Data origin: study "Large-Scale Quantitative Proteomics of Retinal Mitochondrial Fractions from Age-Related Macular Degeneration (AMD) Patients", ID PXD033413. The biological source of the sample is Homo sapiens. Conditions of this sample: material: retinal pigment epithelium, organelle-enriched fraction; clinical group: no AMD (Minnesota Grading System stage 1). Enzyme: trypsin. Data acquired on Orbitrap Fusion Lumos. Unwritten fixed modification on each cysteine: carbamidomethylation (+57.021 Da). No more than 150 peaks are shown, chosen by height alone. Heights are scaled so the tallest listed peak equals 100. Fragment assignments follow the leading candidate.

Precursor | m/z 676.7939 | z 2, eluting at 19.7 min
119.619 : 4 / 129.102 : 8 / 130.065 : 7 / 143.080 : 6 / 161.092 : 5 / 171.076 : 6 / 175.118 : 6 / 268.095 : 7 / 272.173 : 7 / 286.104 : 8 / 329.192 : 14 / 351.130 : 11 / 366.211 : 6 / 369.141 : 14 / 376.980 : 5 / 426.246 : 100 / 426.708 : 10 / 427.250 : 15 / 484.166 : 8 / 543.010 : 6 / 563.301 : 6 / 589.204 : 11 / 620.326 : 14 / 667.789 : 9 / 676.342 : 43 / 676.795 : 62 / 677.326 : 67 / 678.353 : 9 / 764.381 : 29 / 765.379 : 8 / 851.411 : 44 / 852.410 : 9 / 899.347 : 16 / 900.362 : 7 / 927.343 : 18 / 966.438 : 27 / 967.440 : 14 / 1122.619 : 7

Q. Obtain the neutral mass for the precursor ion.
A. First m/z − 1.00728, then × 2: 1351.573 Da.

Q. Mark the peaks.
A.
171.076,a2
175.118,y1
268.095,b3-18
272.173,y2
286.104,b3
329.192,y3
369.141,b4-18
426.246,y4
427.250,y4 13C
484.166,b5-18
563.301,y5
589.204,b6
620.326,y6
667.789,prec-18^2
676.795,prec^2
764.381,y8
765.379,y8 13C
851.411,y9
852.410,y9 13C
899.347,a10
927.343,b10
966.438,y10
967.440,y10 13C

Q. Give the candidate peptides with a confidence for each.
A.
* (-17.03)-QSSTDSSGGHPGPR, 0.99

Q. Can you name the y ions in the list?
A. y1, y2, y3, y4, y5, y6, y8, y9 and y10.